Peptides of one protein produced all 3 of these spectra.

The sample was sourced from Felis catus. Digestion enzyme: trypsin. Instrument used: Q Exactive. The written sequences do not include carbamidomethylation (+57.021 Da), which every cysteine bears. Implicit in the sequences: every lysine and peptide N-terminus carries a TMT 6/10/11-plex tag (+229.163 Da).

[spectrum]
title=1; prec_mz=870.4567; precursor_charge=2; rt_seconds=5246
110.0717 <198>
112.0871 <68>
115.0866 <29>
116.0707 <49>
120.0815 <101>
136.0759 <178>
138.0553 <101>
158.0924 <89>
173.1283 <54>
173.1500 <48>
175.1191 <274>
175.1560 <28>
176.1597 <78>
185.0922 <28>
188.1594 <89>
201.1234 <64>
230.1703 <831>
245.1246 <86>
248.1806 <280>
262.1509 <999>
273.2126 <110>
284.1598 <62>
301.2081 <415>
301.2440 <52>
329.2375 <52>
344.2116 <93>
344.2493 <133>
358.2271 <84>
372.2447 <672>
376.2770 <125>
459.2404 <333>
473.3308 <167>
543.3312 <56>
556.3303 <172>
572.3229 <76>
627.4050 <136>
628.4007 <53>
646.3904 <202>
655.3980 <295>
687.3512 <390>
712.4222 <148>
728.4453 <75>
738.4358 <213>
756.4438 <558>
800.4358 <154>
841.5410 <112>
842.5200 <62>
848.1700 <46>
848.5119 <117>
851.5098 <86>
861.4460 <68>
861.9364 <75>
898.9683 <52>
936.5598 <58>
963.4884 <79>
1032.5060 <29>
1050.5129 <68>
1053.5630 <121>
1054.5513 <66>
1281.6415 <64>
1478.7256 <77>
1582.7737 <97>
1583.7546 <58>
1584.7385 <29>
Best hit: NDIDIYSLTVDSR
Estimated probability: 0.99
Annotated peaks:
- y1, 175.12
- y2, 262.15
- y9, 1053.56
- b1, 344.21
- b2, 459.24
- b3, 572.32
- b4, 687.35
- b5, 800.44
- y1-17, 158.09
- y2-17, 245.12
- prec-18^2, 861.45
- prec-17^2, 861.94
- immonium R-17, 112.09
- immonium Y, 136.08
- intact tag, 230.17

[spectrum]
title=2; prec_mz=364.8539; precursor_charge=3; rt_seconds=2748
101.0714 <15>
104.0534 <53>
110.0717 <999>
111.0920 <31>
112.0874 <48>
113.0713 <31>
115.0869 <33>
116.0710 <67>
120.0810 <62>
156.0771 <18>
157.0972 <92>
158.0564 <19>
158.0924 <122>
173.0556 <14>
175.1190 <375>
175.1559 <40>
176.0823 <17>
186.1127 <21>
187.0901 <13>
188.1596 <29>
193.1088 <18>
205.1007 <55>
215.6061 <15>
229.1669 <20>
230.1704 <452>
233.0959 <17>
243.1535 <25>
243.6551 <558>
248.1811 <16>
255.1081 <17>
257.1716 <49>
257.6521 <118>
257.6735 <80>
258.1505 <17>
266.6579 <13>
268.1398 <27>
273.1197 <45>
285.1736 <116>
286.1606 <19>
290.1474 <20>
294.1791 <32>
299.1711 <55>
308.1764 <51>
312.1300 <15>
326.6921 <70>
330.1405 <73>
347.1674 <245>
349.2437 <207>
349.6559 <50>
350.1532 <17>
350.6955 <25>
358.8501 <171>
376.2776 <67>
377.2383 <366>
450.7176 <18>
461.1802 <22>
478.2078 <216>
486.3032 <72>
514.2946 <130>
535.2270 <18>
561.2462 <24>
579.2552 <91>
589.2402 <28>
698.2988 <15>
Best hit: FHTMGDR
Estimated probability: 0.99
Annotated peaks:
- y1, 175.12
- y2, 290.15
- y3, 347.17
- y4, 478.21
- y5, 579.26
- b1, 377.24
- b2, 514.29
- b2^2, 257.65
- b3^2, 308.18
- y1-17, 158.09
- y2-17, 273.12
- y3-17, 330.14
- y4-17, 461.18
- y5-18, 561.25
- y6-18, 698.30
- y6-18^2, 349.66
- b3-18^2, 299.17
- b6-18^2, 450.72
- a1, 349.24
- a2, 486.30
- prec-18^3, 358.85
- internal GD, 173.06
- internal TM-28, 205.10
- internal TM, 233.10
- immonium M, 104.05
- immonium H, 110.07
- immonium R-17, 112.09
- immonium F, 120.08
- intact tag, 230.17

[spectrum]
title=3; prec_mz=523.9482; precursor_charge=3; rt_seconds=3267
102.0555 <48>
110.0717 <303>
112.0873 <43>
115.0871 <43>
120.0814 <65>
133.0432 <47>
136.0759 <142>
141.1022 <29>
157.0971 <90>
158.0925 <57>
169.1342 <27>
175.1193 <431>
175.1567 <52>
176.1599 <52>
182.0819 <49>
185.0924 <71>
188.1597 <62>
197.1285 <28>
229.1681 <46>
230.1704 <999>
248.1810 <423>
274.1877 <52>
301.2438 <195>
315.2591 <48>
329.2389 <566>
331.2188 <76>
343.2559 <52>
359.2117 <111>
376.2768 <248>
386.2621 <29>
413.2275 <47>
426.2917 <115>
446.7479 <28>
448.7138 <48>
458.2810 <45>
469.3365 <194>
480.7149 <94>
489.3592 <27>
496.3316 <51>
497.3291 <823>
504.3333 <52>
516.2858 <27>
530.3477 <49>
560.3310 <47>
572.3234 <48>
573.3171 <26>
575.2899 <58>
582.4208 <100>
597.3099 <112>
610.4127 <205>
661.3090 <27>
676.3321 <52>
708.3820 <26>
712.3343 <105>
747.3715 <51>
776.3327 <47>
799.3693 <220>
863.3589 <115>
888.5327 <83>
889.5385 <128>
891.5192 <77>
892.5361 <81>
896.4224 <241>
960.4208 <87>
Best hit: VPAIPSDTM[Oxidation]THR
Estimated probability: 0.99
Annotated peaks:
- y1, 175.12
- y3, 413.23
- y5, 661.31
- y6, 776.33
- y8, 960.42
- y8^2, 480.71
- b1, 329.24
- b2, 426.29
- b3, 497.33
- b4, 610.41
- y1-17, 158.09
- y5-64, 597.31
- y6-64, 712.33
- y7-64, 799.37
- y8-64, 896.42
- y8-64^2, 448.71
- b7-18, 891.52
- a1, 301.24
- a3, 469.34
- a4, 582.42
- internal PS-28, 157.10
- internal PS, 185.09
- immonium H, 110.07
- immonium R-17, 112.09
- intact tag, 230.17

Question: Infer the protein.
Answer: Inter-alpha-trypsin inhibitor heavy chain 4 (ITIH4, A0ABI7XZM6).

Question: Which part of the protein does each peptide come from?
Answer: NDIDIYSLTVDSR (86-98), FHTMGDR (681-687), VPAIPSDTMTHR (750-761).

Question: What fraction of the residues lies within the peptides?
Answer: The protein has 988 residues and they cover 32 of them (3%).